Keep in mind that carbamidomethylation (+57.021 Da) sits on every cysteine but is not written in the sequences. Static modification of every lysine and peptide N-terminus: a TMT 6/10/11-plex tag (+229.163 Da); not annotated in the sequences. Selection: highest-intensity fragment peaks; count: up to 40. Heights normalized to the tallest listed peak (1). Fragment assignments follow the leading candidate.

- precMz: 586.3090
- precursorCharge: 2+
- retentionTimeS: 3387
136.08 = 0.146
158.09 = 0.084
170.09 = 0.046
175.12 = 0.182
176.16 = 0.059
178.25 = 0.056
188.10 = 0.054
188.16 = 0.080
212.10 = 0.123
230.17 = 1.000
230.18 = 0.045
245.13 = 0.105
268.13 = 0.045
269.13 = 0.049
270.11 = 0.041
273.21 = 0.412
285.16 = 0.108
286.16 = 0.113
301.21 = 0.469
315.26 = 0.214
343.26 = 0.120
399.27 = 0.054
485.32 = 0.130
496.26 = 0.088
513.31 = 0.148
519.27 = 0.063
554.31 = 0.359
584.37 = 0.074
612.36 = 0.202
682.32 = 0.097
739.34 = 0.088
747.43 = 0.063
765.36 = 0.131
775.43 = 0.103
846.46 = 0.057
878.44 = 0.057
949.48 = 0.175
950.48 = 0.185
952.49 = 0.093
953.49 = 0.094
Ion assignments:
175.12 → y1
496.26 → y4
682.32 → y6
343.26 → b1
158.09 → y1-17
245.13 → y2-17
315.26 → a1
136.08 → Y immonium
230.17 → tag ion
Assignment: LM[Oxidation]GEYASR (0.99)
Modifications: oxidation on M2
Elemental formula: C47[13C]4H83N12[15N]O16S
Explained intensity: 35%
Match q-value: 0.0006
From protein: Lipolytic protein G-D-S-L family (Dhaf_4411, B8FVL4)
Position in protein: 218-225
Order not fixed by the main ion series: G3-E4, Y5-S7

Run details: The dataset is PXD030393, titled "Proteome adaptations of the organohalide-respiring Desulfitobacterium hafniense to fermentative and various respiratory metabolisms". Organism(s): Desulfitobacterium hafniense DCB-2. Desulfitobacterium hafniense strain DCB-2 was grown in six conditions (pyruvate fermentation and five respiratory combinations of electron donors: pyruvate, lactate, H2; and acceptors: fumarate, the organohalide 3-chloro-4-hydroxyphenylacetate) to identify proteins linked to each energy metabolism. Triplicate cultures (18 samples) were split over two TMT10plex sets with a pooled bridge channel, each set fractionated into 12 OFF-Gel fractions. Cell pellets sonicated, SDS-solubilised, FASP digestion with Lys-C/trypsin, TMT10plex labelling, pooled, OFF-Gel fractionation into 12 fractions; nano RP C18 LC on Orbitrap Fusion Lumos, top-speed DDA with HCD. Experimental condition: strain: DCB-2; material: cells; extract: OFF-Gel peptide fraction; fraction: 07. Peptides were produced with trypsin as the protease. MS2 spectra: HCD, acquired on Orbitrap Fusion Lumos.